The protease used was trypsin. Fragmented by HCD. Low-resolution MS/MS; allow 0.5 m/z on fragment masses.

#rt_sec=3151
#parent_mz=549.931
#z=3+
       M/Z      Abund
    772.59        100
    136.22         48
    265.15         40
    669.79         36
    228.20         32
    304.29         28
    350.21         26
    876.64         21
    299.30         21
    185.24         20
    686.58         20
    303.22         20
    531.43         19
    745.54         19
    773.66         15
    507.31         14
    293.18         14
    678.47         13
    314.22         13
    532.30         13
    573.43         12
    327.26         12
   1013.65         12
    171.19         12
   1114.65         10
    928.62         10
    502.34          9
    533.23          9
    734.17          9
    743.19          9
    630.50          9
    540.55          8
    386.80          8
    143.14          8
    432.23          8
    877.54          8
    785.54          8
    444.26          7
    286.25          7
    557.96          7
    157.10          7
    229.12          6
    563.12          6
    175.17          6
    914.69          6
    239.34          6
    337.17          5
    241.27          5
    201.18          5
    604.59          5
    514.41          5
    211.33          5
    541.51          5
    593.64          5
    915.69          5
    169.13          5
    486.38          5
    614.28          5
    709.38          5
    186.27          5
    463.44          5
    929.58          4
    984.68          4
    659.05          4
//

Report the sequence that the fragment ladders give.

The precursor sits at m/z 549.931 with charge 3+, so the neutral mass is 1646.771 Da.

y-ion ladder, read starting at the C-terminus, from H2O plus a proton (19.018):
y1 175.17: +156.15 = R
y2 303.22: +128.05 = K/Q
y3 432.23: +129.01 = E
y4 531.43: +99.20 = V
y5 630.50: +99.07 = V
y6 745.54: +115.04 = D
y7 876.64: +131.10 = M
y8 1013.65: +137.01 = H
y9 1114.65: +101.00 = T
Gap from the last y ion to MH+: 533.13 = an unread stretch

With a proton (1.007) as the starting point, the b ladder from the N-terminus reads:
b2 293.18: +292.17 = possibly E + Y
b? 772.59: +479.41 = an unread stretch

The complement of y 1114.65 lies 240.96 from b 293.18: possibly K/Q + L/I

The steps fix [gap 292.17][gap 240.96]THMDVVE(K/Q)R, where a mass stands for residues that they leave open.

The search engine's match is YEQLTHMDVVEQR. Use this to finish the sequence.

YE accounts for the 292.17 gap (calc. 292.106).
QL accounts for the 240.96 gap (calc. 241.143).
Whole peptide: calculated 1646.772 Da, measured 1646.771.

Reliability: 0.99
Fragment assignments: 175.17 (y1) | 303.22 (y2) | 432.23 (y3) | 531.43 (y4) | 630.50 (y5) | 745.54 (y6) | 876.64 (y7) | 1013.65 (y8) | 507.31 (y8 2+) | 1114.65 (y9) | 557.96 (y9 2+) | 678.47 (y11 2+) | 743.19 (y12 2+) | 293.18 (b2) | 772.59 (b6) | 386.80 (b6 2+) | 286.25 (y2-NH3) | 514.41 (y4-NH3) | 734.17 (y12-H2O 2+) | 265.15 (a2) | 136.22 (imm(Y)) | 773.66 (b6 isotope) | 877.54 (y7 isotope)